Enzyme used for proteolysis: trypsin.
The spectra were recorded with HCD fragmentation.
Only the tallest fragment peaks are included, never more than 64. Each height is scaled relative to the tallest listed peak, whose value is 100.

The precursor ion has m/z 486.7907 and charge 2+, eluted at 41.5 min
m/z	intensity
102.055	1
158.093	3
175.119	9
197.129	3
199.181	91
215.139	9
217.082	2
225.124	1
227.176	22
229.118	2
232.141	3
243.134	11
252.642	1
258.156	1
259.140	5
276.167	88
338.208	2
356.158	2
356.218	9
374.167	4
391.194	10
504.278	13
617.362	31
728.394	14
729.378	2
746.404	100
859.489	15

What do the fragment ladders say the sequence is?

Precursor (2+) at m/z 486.7907: neutral mass 971.567 Da.

y ladder as read from the C-terminus, with water plus a proton (19.018) as the base:
y1 175.119: +156.101 = R
y2 276.167: +101.048 = T
y3 391.194: +115.027 = D
y4 504.278: +113.084 = L/I
y5 617.362: +113.084 = L/I
y6 746.404: +129.042 = E
y7 859.489: +113.085 = L/I
From the last y ion to the intact peptide (MH+): 113.09 = L/I

b fragments, read from the N-terminus, starting with one proton (1.007):
b2 227.176: +226.169 = a mass that would fit L/I + L/I
b3 356.218: +129.042 = E

The sequence assigned to this spectrum is LIELLDTR, and its computed mass is 971.565 Da. The mass differences alone cannot distinguish L from I.

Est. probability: 99%
Labelled peaks: imm. E = 102.055, y1-NH3 = 158.093, y1 = 175.119, a2 = 199.181, internal-IE-CO = 215.139, internal-DT = 217.082, internal-IE-H2O = 225.124, b2 = 227.176, internal-LD = 229.118, internal-IE = 243.134, y4 2+ = 252.642, y2-H2O = 258.156, y2-NH3 = 259.140, y2 = 276.167, b3-H2O = 338.208, b3 = 356.218, y3-NH3 = 374.167, y3 = 391.194, y4 = 504.278, y5 = 617.362, y6-H2O = 728.394, y6-NH3 = 729.378, y6 = 746.404, y7 = 859.489